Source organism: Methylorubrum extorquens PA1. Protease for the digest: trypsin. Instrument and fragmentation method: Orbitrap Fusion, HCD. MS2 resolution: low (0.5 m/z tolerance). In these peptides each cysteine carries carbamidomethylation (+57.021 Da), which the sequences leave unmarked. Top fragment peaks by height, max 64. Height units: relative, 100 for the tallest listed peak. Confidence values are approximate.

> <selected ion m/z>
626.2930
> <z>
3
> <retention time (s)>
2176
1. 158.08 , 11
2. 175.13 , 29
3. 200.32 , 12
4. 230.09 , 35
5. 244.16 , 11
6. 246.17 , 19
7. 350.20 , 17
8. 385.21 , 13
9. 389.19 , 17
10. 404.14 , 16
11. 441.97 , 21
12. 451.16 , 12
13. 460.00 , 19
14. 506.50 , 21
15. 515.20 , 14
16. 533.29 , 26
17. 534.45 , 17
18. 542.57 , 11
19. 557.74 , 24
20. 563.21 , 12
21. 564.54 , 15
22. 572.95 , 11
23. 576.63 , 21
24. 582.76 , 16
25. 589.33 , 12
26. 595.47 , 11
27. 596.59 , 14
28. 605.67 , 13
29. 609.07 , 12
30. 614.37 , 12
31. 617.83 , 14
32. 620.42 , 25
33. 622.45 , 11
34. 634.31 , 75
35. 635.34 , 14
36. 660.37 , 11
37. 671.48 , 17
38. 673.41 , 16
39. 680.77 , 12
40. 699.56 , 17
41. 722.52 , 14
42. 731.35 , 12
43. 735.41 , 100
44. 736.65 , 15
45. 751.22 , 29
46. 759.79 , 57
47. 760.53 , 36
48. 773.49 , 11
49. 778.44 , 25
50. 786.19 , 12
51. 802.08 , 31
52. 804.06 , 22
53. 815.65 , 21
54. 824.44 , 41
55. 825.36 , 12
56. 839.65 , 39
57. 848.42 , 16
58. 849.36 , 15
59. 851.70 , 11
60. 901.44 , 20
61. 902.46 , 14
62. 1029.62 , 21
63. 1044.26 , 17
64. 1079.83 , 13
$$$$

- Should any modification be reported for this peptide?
  No modification to report.

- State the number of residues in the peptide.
  17 amino acid residues.

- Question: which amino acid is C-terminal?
  R, that is, arginine.

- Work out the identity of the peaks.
  175.13 = y1; 404.14 = y3; 533.29 = y4; 634.31 = y5; 735.41 = y6; 848.42 = y7; 731.35 = y12 2+; 759.79 = y13 2+; 824.44 = y14 2+; 230.09 = b3; 901.44 = b9; 451.16 = b9 2+; 1029.62 = b10; 622.45 = b12 2+; 158.08 = y1-NH3; 515.20 = b10 2+ or y4-H2O; 620.42 = prec-H2O 3+; 635.34 = y5 13C; 902.46 = b9 13C

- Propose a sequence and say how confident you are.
  GGDEGTRLDQLTTENDR
Reliability: 0.99

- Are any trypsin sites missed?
  The chain stayed uncut after R7, which makes 1.